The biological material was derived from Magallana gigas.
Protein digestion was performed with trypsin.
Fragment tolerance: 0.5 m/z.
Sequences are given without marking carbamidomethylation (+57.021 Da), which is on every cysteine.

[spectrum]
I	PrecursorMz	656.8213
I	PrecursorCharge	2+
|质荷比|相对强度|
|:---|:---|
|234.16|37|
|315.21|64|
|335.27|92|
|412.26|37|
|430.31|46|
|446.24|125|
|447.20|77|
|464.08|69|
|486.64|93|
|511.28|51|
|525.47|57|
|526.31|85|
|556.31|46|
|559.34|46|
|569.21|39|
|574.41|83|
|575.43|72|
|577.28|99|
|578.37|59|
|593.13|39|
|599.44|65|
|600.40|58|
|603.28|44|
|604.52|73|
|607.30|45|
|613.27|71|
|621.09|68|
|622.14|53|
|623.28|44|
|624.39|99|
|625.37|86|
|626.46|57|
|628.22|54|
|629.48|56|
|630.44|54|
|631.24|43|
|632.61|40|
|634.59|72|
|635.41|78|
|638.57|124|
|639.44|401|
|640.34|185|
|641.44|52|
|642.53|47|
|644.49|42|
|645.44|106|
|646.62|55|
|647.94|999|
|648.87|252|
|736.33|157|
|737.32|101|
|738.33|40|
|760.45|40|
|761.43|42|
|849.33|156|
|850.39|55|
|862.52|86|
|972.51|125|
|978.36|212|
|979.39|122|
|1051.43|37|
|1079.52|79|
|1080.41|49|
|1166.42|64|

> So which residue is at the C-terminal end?
K, lysine.

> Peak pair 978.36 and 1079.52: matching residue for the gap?
Spacing 101.16 -> threonine (T), residue mass 101.05.

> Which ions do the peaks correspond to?
y_2 +SK at 234.16, y_3 +T at 335.27, y_4 +E at 464.08, y_5 +I at 577.28, b_5 at 607.30, b_6 +E at 736.33, b_7 +I at 849.33, b_8 +E at 978.36, b_9 +T at 1079.52, b_10 +S at 1166.42, y_4-H2O at 446.24, y_5-H2O at 559.34, y_7-NH3 at 760.45, y_9-H2O(2+) at 526.31, precursor-H2O(2+) at 647.94, b_7 isotope at 850.39, b_8 isotope at 979.39, b_9 isotope at 1080.41

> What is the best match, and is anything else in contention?
  SREYAEIETSK: 99%